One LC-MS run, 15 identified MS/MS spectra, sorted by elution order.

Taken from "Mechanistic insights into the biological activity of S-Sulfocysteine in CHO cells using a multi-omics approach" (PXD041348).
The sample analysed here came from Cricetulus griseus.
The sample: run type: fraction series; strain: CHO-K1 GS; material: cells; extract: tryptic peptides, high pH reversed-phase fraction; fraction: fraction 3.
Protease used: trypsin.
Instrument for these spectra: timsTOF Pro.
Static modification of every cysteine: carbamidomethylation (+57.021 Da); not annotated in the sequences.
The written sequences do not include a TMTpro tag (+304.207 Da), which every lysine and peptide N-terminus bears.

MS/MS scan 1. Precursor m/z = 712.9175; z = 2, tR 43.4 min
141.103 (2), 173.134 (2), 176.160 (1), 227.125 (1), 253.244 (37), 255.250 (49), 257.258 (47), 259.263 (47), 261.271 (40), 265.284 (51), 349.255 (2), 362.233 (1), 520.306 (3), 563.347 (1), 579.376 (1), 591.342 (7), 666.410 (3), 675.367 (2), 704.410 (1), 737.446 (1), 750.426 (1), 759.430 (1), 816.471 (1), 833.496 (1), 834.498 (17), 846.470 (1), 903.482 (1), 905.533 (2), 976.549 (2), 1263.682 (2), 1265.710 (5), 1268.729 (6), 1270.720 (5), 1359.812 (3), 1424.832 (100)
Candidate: GSAAPASGAK, probability 90%
Modified residues: only the fixed ones | Theoretical neutral mass: 1423.8280 Da | Cleavages seen: 7 of 9 | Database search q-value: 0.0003 | Taxon: Cricetulus griseus
Interpreted peaks: 579.376 (y3); 666.410 (y4); 737.446 (y5); 834.498 (y6); 905.533 (y7); 362.233 (b1); 520.306 (b3); 591.342 (b4); 759.430 (b6); 846.470 (b7); 903.482 (b8); 563.347 (a4); 704.410 (precursor-NH3^2); 1424.832 (precursor)

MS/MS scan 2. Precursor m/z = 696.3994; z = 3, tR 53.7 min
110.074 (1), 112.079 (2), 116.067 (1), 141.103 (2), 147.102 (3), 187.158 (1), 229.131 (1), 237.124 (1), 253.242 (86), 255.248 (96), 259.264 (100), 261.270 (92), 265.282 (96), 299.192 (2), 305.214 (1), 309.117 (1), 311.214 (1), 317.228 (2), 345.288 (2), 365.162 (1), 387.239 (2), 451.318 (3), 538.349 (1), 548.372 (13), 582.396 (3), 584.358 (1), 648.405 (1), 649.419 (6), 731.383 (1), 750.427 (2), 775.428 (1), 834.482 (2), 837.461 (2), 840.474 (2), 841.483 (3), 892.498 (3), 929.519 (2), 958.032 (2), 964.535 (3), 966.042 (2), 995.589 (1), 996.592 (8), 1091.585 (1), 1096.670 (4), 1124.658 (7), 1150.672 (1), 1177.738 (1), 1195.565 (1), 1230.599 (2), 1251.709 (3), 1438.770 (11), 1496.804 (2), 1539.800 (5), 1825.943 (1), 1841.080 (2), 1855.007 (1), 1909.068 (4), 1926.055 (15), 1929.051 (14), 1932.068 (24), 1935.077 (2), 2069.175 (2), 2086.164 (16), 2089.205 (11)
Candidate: KGSDQAGADTPK, probability 90%
Modified residues: only the fixed ones | Theoretical neutral mass: 2086.1840 Da | Cleavages seen: 6 of 11 | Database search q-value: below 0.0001
Interpreted peaks: 451.318 (y1); 548.372 (y2); 649.419 (y3); 892.498 (y6); 1091.585 (y8); 996.592 (b4); 1124.658 (b5); 1438.770 (b9); 1539.800 (b10); 305.214 (whole tag)

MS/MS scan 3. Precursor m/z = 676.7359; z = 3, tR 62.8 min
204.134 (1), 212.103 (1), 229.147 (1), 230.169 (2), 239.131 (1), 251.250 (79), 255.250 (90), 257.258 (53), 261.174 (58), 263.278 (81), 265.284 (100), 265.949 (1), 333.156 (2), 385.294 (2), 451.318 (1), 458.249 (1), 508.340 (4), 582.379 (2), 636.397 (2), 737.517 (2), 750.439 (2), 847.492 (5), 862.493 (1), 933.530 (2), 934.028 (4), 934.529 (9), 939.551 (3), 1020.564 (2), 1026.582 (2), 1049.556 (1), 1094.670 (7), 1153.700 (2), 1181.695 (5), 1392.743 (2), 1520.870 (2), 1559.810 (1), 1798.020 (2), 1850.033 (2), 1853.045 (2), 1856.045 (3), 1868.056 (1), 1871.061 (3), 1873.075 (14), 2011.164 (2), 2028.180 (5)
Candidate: KLEDSPNQGK, probability 90%
Modified residues: only the fixed ones | Theoretical neutral mass: 2027.1833 Da | Cleavages seen: 8 of 9 | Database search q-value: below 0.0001
Interpreted peaks: 451.318 (y1); 508.340 (y2); 636.397 (y3); 750.439 (y4); 847.492 (y5); 934.529 (y6); 1049.556 (y7); 737.517 (b1); 1094.670 (b4); 1181.695 (b5); 1520.870 (b8); 1153.700 (a5); 2028.180 (precursor)

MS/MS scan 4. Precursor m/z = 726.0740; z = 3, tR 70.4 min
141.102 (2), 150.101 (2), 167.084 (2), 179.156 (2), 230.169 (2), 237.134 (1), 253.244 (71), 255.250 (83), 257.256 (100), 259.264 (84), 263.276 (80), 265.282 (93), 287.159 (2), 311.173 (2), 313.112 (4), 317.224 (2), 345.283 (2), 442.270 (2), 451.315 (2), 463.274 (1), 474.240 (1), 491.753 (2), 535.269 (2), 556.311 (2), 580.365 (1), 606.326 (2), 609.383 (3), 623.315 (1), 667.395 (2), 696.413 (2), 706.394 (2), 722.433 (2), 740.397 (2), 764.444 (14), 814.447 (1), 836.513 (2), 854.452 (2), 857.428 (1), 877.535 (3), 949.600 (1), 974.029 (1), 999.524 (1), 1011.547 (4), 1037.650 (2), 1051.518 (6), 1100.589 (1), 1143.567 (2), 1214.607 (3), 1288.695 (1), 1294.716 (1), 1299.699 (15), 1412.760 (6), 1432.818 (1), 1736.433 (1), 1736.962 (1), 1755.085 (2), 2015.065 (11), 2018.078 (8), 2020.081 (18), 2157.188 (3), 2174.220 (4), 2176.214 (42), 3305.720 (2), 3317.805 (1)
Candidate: SACKEDIPSEK, probability 90%
Modified residues: only the fixed ones | Theoretical neutral mass: 2175.2027 Da | Cleavages seen: 6 of 10 | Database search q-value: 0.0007 | Taxon: Cricetulus griseus
Interpreted peaks: 451.315 (y1); 580.365 (y2); 667.395 (y3); 764.444 (y4); 877.535 (y5); 623.315 (b3); 1299.699 (b6); 1412.760 (b7); 854.452 (b10-H2O^2); 2176.214 (precursor)

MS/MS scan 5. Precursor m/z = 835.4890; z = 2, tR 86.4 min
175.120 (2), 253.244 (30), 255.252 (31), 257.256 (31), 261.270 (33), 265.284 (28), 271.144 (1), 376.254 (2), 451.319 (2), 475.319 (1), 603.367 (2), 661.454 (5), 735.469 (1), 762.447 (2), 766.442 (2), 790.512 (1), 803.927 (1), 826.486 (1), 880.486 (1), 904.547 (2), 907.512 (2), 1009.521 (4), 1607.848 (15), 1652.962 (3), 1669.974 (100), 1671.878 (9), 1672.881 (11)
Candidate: AVQYNEPLK, probability 90%
Modified residues: only the fixed ones | Theoretical neutral mass: 1668.9696 Da | Cleavages seen: 7 of 8 | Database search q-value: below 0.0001
Interpreted peaks: 451.319 (y1); 661.454 (y3); 790.512 (y4); 904.547 (y5); 376.254 (b1); 475.319 (b2); 603.367 (b3); 766.442 (b4); 880.486 (b5); 1009.521 (b6); 826.486 (precursor-H2O^2); 1669.974 (precursor)

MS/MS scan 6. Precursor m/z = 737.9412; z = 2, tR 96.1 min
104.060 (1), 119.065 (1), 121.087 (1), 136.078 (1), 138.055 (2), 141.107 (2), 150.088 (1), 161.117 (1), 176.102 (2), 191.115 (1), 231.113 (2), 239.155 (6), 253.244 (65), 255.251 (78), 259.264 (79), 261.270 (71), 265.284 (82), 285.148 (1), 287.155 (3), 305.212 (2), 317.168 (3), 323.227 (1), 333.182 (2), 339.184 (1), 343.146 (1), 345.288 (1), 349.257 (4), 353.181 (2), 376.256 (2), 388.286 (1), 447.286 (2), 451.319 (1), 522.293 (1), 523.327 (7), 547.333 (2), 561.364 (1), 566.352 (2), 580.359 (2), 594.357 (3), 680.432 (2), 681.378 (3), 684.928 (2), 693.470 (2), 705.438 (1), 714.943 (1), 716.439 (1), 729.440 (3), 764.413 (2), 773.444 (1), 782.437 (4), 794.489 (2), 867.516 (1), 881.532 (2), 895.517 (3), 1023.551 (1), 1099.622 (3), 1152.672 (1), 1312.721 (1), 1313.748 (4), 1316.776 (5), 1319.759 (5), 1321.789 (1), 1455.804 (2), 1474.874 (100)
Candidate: AFASTLEK, probability 90%
Modified residues: only the fixed ones | Theoretical neutral mass: 1473.8688 Da | Cleavages seen: 7 of 7 | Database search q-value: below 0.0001
Interpreted peaks: 451.319 (y1); 580.359 (y2); 794.489 (y4); 881.532 (y5); 1099.622 (y7); 376.256 (b1); 523.327 (b2); 594.357 (b3); 681.378 (b4); 782.437 (b5); 895.517 (b6); 764.413 (b5-H2O); 566.352 (a3); 729.440 (precursor-NH3^2); 1474.874 (precursor); 305.212 (whole tag)

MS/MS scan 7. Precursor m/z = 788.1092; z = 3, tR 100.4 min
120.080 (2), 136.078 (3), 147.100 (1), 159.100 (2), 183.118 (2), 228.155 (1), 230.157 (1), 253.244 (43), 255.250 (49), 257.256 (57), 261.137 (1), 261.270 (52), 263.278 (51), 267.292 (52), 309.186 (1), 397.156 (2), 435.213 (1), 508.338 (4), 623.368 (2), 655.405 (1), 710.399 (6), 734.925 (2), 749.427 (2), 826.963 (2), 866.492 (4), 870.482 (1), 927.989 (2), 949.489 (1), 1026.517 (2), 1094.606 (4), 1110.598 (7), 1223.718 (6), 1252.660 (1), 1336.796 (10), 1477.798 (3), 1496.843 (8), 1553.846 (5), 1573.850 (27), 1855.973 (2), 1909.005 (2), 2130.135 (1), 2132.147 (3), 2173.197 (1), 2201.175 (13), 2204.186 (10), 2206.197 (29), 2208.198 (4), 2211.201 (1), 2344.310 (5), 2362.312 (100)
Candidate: EKEDLLCGVSDGK, probability 90%
Modified residues: only the fixed ones | Theoretical neutral mass: 2361.3031 Da | Cleavages seen: 7 of 12 | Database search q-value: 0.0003
Interpreted peaks: 508.338 (y2); 623.368 (y3); 710.399 (y4); 866.492 (y6); 1026.517 (y7); 1223.718 (b5); 1336.796 (b6); 1496.843 (b7); 1553.846 (b8); 826.963 (b9^2); 870.482 (b10^2); 927.989 (b11^2); 2362.312 (precursor)

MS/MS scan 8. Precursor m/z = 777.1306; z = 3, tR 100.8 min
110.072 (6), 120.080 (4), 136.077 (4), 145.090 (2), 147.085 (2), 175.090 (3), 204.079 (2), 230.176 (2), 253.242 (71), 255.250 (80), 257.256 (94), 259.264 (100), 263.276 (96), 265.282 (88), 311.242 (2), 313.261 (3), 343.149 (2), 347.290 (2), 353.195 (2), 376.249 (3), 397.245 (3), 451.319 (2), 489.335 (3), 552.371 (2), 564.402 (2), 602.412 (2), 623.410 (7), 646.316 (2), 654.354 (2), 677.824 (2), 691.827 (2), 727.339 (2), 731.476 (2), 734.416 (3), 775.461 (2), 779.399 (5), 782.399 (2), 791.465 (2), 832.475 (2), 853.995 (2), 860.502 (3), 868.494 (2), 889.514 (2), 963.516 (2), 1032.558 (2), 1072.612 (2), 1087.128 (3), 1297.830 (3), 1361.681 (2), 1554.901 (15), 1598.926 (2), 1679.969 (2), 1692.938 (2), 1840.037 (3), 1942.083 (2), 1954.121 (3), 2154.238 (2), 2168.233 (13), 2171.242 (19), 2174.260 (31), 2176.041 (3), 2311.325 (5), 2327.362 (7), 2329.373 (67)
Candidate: AIIEEGDKEIATK, probability 90%
Modified residues: only the fixed ones | Theoretical neutral mass: 2328.3722 Da | Cleavages seen: 9 of 12 | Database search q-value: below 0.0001
Interpreted peaks: 451.319 (y1); 552.371 (y2); 623.410 (y3); 1297.830 (y6); 1598.926 (y9); 1954.121 (y12); 376.249 (b1); 489.335 (b2); 602.412 (b3); 731.476 (b4); 860.502 (b5); 1032.558 (b7); 853.995 (b10^2); 889.514 (b11^2); 791.465 (y9-NH3^2); 2329.373 (precursor)

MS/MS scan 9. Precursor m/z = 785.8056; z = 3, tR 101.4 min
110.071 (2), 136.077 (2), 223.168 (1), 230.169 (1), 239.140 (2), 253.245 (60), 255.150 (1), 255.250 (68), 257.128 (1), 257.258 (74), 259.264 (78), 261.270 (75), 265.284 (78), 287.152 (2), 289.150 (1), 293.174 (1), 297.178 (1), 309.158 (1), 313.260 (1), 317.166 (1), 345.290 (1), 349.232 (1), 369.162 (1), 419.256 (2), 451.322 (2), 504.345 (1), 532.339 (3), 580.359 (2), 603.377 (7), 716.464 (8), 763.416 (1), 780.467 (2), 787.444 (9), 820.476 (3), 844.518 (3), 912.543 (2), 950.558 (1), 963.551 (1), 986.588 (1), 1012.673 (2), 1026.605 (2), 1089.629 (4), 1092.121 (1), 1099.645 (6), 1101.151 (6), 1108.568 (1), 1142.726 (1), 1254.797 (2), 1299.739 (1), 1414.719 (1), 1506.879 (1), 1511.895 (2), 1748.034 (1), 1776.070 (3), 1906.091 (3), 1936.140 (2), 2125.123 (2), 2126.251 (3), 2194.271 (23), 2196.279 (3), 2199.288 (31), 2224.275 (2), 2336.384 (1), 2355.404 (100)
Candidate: NIAIQQELEKEK, probability 90%
Modified residues: only the fixed ones | Theoretical neutral mass: 2354.3991 Da | Cleavages seen: 9 of 11 | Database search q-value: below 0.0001
Interpreted peaks: 451.322 (y1); 580.359 (y2); 1012.673 (y3); 1254.797 (y5); 1511.895 (y7); 820.476 (y8^2); 912.543 (y10^2); 419.256 (b1); 532.339 (b2); 603.377 (b3); 716.464 (b4); 844.518 (b5); 1776.070 (b10); 504.345 (a2); 2355.404 (precursor)

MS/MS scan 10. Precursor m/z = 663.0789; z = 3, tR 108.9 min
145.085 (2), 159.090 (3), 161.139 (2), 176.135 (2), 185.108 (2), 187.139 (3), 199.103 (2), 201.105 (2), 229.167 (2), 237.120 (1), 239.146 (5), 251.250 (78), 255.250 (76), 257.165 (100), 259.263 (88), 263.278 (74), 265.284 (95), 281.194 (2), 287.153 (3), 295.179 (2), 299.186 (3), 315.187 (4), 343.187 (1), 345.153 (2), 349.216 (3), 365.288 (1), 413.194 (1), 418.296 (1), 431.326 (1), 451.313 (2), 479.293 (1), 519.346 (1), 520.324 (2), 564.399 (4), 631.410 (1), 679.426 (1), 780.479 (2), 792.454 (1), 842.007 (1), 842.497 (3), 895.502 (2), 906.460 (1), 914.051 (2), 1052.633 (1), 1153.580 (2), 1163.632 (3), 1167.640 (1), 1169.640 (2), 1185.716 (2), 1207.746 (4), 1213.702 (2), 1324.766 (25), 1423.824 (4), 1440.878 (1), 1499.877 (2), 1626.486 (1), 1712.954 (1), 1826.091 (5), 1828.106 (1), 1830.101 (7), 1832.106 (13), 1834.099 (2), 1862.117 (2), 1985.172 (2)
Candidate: LEKLDTDLK, probability 90%
Modified residues: only the fixed ones | Theoretical neutral mass: 1986.2183 Da | Cleavages seen: 7 of 8 | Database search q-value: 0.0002
Interpreted peaks: 451.313 (y1); 564.399 (y2); 679.426 (y3); 780.479 (y4); 895.502 (y5); 1440.878 (y7); 418.296 (b1); 1207.746 (b5); 1423.824 (b7); 519.346 (a2)

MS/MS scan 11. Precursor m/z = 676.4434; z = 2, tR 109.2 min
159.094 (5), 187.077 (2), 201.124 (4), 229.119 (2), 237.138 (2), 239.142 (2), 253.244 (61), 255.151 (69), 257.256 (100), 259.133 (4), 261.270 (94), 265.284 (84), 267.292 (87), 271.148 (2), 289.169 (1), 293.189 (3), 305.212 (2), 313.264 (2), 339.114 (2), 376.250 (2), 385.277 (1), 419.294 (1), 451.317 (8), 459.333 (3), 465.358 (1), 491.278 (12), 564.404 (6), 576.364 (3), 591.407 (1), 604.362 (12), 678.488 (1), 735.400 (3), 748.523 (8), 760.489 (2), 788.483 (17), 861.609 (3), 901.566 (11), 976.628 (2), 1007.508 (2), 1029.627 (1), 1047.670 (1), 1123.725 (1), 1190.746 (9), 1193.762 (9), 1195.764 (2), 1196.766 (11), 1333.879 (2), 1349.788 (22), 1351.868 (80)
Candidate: ADIALIK, probability 85%
Modified residues: only the fixed ones | Theoretical neutral mass: 1350.8732 Da | Cleavages seen: 5 of 6
Interpreted peaks: 451.317 (y1); 564.404 (y2); 748.523 (y4); 861.609 (y5); 976.628 (y6); 376.250 (b1); 491.278 (b2); 604.362 (b3); 788.483 (b5); 901.566 (b6); 576.364 (a3); 760.489 (a5); 305.212 (whole tag)

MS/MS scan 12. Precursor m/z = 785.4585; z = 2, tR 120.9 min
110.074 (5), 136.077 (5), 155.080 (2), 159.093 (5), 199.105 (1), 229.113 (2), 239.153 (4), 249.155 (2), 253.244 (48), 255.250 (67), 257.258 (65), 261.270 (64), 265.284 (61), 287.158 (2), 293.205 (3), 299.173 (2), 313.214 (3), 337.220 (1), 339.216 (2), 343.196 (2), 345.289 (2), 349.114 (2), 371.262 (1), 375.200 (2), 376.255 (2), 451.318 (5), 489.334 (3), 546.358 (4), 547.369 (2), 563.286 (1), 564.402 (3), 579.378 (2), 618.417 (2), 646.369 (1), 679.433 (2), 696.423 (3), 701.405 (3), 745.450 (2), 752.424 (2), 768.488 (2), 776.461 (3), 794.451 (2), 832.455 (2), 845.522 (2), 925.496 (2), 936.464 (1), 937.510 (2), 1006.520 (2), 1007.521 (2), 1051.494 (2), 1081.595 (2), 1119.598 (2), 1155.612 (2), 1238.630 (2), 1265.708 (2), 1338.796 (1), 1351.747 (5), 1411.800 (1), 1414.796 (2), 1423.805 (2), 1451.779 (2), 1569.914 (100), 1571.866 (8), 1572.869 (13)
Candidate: ALGVMDDLK, probability 90%
Modified residues: only the fixed ones | Theoretical neutral mass: 1568.9093 Da | Cleavages seen: 8 of 8 | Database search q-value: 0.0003
Interpreted peaks: 451.318 (y1); 564.402 (y2); 679.433 (y3); 794.451 (y4); 925.496 (y5); 1081.595 (y7); 376.255 (b1); 489.334 (b2); 546.358 (b3); 776.461 (b5); 1006.520 (b7); 1119.598 (b8); 547.369 (y2-NH3); 1007.521 (y6-NH3); 1569.914 (precursor)

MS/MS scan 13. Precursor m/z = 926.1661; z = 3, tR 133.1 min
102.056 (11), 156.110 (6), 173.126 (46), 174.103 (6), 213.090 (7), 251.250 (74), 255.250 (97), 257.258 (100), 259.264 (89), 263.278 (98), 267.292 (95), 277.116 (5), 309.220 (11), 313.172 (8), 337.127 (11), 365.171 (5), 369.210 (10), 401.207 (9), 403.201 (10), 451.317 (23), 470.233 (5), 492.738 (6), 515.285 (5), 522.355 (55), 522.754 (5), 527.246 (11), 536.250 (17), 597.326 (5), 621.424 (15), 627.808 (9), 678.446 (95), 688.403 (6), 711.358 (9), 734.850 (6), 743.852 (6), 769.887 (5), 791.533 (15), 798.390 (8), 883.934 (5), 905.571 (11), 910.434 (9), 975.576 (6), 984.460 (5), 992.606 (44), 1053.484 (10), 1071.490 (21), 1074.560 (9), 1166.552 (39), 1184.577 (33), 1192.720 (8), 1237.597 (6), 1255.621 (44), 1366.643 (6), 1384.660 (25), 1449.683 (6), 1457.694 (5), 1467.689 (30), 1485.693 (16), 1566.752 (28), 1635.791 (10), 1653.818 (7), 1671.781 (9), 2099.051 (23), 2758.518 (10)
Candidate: YENSEGSLAETVSISNLGVAK, probability 99%
Modified residues: only the fixed ones | Theoretical neutral mass: 2775.4787 Da | Cleavages seen: 18 of 20 | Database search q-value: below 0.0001
Interpreted peaks: 451.317 (y1); 522.355 (y2); 621.424 (y3); 678.446 (y4); 791.533 (y5); 905.571 (y6); 992.606 (y7); 1192.720 (y9); 597.326 (b2); 711.358 (b3); 798.390 (b4); 984.460 (b6); 1071.490 (b7); 1184.577 (b8); 1255.621 (b9); 1384.660 (b10); 1485.693 (b11); 1671.781 (b13); 2099.051 (b17); 975.576 (y7-NH3); 688.403 (y11-NH3^2); 1053.484 (b7-H2O); 1166.552 (b8-H2O); 1237.597 (b9-H2O); 1366.643 (b10-H2O); 1467.689 (b11-H2O); 1566.752 (b12-H2O); 1653.818 (b13-H2O); 102.056 (imm(E))

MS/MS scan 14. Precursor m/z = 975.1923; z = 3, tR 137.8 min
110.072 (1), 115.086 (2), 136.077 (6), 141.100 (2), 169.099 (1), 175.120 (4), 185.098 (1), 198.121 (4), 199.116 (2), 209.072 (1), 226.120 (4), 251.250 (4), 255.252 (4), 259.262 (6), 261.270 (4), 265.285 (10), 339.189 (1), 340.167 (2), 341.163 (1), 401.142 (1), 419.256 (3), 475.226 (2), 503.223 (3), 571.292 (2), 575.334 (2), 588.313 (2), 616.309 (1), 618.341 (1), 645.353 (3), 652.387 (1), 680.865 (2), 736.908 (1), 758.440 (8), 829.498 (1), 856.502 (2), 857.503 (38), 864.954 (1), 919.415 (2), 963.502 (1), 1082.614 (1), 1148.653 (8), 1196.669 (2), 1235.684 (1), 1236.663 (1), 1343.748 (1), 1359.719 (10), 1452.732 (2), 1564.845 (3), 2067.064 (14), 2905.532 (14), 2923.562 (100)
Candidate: NPELVPQNYISESPAQSIVQHLR, probability 99%
Modified residues: only the fixed ones | Theoretical neutral mass: 2922.5524 Da | Cleavages seen: 11 of 22 | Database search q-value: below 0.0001
Interpreted peaks: 175.120 (y1); 652.387 (y5); 1148.653 (y10); 1235.684 (y11); 618.341 (y11^2); 1564.845 (y14); 2067.064 (y18); 419.256 (b1); 645.353 (b3); 758.440 (b4); 857.503 (b5); 1082.614 (b7); 1196.669 (b8); 1359.719 (b9); 2923.562 (precursor); 503.223 (PQNY internal); 616.309 (PQNYI internal); 110.072 (imm(H)); 136.077 (imm(Y))

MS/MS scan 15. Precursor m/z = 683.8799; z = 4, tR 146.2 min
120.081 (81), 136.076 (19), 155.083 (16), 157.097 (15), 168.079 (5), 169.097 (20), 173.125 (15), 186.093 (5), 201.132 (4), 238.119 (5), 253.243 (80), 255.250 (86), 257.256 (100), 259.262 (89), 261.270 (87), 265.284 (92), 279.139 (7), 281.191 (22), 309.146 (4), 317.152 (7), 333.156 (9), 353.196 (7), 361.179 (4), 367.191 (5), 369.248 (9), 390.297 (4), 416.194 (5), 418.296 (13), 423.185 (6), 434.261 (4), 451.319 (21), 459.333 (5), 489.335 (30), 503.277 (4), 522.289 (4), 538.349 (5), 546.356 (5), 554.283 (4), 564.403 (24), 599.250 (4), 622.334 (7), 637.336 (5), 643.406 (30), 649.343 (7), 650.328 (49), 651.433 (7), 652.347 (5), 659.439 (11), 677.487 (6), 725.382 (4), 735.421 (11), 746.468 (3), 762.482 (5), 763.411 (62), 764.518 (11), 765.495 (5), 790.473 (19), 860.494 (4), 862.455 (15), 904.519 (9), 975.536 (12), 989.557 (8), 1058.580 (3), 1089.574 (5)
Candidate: ESEIPASAVQTPSYGFSLLK, probability 90%
Modified residues: only the fixed ones | Theoretical neutral mass: 2731.4929 Da | Cleavages seen: 8 of 19 | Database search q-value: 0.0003
Interpreted peaks: 451.319 (y1); 564.403 (y2); 677.487 (y3); 764.518 (y4); 434.261 (b1); 650.328 (b3); 763.411 (b4); 1089.574 (b8); 503.277 (b2-H2O); 622.334 (a3); 735.421 (a4); 120.081 (imm(F)); 136.076 (imm(Y))